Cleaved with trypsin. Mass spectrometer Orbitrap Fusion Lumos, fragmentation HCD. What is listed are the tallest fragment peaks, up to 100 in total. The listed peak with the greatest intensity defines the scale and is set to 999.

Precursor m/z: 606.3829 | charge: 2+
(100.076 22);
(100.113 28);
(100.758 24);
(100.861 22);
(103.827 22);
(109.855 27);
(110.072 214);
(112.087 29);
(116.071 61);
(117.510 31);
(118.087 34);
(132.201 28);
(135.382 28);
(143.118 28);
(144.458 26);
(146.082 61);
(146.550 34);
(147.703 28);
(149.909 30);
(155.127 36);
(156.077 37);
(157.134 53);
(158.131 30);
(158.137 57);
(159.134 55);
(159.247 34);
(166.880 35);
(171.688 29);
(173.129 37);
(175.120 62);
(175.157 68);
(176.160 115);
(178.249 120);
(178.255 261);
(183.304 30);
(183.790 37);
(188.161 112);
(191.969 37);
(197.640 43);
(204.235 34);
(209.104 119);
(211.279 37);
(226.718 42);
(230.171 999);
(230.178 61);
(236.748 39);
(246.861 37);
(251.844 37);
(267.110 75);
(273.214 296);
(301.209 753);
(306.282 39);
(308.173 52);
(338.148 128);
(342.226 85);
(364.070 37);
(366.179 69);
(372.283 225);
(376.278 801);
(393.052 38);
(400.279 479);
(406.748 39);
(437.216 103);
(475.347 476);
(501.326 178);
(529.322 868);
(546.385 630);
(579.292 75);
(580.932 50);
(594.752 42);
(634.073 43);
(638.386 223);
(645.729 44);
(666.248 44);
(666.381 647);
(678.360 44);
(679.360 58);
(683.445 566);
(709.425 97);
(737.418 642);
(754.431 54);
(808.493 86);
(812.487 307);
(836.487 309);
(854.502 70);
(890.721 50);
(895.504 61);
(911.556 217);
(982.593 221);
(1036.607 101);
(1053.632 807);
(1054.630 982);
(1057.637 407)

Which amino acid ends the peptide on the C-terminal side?
That is lysine (K).

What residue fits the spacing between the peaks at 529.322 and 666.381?
With a residue mass of 137.059, histidine (H) matches the gap of 137.059.

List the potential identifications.
(+229.16)-AVEHAVK(+229.16) (0.99)

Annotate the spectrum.
230.171 whole tag, 529.322 b3, 376.278 y1, 301.209 b1, 666.381 b4, 737.418 b5, 546.385 y3, 683.445 y4, 400.279 b2, 475.347 y2, 836.487 b6, 812.487 y5, 273.214 a1, 372.283 a2, 638.386 a4, 911.556 y6, 110.072 Imm-H, 501.326 a3, 338.148 int(EHA), 209.104 int(HA), 437.216 int(VEHA), 709.425 a5, 808.493 a6, 342.226 y4^2, 267.110 int(EH), 366.179 int(VEH), 308.173 int(HAV), 406.748 y5^2

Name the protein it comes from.
Large ribosomal subunit protein uL13 (rplM, B8FW04), residues 100 to 106.

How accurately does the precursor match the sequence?
The m/z calculates to 606.3793, so the error is +6.0 ppm.

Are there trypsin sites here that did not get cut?
No missed cleavages.

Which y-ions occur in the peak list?
y1, y2, y3, y4, y5 and y6.